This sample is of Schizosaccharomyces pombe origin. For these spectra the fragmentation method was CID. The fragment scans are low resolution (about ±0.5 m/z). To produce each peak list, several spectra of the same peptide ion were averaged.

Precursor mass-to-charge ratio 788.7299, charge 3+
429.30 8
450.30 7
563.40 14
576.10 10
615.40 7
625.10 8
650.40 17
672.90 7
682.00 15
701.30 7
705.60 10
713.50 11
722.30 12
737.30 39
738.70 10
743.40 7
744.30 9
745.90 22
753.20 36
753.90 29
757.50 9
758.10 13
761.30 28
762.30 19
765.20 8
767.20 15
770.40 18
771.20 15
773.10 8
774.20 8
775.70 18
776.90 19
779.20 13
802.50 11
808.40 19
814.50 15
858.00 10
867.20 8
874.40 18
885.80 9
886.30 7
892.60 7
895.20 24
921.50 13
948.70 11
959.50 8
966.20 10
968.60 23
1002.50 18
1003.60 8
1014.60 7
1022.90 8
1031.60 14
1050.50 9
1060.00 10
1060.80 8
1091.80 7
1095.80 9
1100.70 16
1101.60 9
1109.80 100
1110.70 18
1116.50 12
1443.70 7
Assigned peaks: 450.30 (y4+); 563.40 (y5+); 650.40 (y6+); 737.30 (y7+); 808.40 (y8+); 921.50 (y9+); 1050.50 (y10+); 625.10 (y12++); 682.00 (y13++); 745.90 (y14++); 802.50 (y15++); 895.20 (y17++); 968.60 (y18++); 429.30 (b4+); 761.30 (b7+); 874.40 (b8+); 1002.50 (b9+); 1116.50 (b10+); 1443.70 (b13+); 722.30 (b13++); 779.20 (b14++); 814.50 (b15++); 1031.60 (b19++); 1060.00 (b20++); 1109.80 (b21++); 672.90 (y13-H2O++); 959.50 (y18-H2O++); 615.40 (b6-H2O+); 743.40 (b7-H2O+); 744.30 (b7-NH3+); 713.50 (b13-H2O++); 892.60 (b17-H2O++); 1100.70 (b21-H2O++); 1003.60 (b9+ 13C)
Call: AEEVFGQIQNPTEIASSIM(ox)GVK
Match confidence: almost certain, 99%
Modifications: oxidation on M19
Chemical formula: C102H166N26O36S
Calculated mass: 2363.1679 Da
Backbone bonds with an ion: 16 of 21
Protein match: U2 small nuclear ribonucleoprotein A' (lea1, Q9USX8)
Protein positions: 157-178
Organism: Schizosaccharomyces pombe
Stretches of unproven order: A1-V4, G6-Q7, P11-T12